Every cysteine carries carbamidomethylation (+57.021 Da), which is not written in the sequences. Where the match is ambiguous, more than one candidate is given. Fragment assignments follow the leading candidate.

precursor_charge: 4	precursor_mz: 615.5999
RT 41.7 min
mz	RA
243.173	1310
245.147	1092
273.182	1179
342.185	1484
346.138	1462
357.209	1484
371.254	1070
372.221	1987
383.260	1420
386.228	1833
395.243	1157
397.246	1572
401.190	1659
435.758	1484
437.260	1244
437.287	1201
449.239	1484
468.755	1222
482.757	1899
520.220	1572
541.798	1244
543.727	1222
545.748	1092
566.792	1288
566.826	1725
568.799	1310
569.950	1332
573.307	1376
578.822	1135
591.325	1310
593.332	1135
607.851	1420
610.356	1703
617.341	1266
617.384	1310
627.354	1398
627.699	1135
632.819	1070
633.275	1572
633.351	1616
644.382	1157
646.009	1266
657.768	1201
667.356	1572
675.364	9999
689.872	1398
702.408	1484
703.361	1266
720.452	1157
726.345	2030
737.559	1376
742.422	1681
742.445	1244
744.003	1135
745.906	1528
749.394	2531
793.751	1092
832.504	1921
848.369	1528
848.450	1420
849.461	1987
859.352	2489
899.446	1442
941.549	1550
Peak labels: -
Sequence: no reliable match
Neutral mass: 2458.370 Da

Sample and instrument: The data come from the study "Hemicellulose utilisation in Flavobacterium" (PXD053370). Sample origin: Flavobacterium sp. F52. Recorded for this sample: strain: DSM2064 (UW101); material: whole cells; medium: minimal A medium with xyloglucan. Peptides were produced with trypsin as the protease. Spectrometer: Orbitrap Fusion.